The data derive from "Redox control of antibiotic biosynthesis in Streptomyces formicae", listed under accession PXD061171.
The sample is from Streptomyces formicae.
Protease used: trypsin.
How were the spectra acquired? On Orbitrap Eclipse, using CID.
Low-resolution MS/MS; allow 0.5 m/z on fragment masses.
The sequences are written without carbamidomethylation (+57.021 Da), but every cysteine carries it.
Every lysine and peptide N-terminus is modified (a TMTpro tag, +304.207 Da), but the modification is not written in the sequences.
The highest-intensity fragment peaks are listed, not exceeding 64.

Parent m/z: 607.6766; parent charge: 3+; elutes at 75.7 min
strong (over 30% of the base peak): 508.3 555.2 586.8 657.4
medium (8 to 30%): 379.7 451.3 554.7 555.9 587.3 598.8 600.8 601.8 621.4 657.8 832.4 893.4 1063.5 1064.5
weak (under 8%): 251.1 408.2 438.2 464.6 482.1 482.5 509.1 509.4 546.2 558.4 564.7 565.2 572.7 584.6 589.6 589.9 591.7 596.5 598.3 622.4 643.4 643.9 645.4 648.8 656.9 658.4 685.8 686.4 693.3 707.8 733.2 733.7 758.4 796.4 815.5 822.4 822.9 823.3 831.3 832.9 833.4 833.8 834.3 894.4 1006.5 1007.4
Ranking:
  SWDEALGHLGK - 99%
Modified residues: only the fixed ones
Calculated mass: 1820.0078 Da
Share of listed intensity explained: 41%
Cleavages seen: 8 of 10
Source protein: ATP-dependent DNA helicase rep (KY5_3645, A0A291QB10)
Organism: Streptomyces formicae
Order taken from the database: S1-D3
Assigned peaks: y2 508.3 | b9++ 657.4 | y3 621.4 | b7 1063.5 | y1 451.3 | y4++ 379.7 | b7 13C 1064.5 | b5 893.4 | b8++ 600.8 | b3 693.3 | b6 1006.5 | y5++ 408.2 | y8++ 564.7 | y5 815.5 | b4 822.4 | b10++ 685.8 | b5 13C 894.4 | y4 758.4 | b5-H2O++ 438.2 | b6 13C 1007.4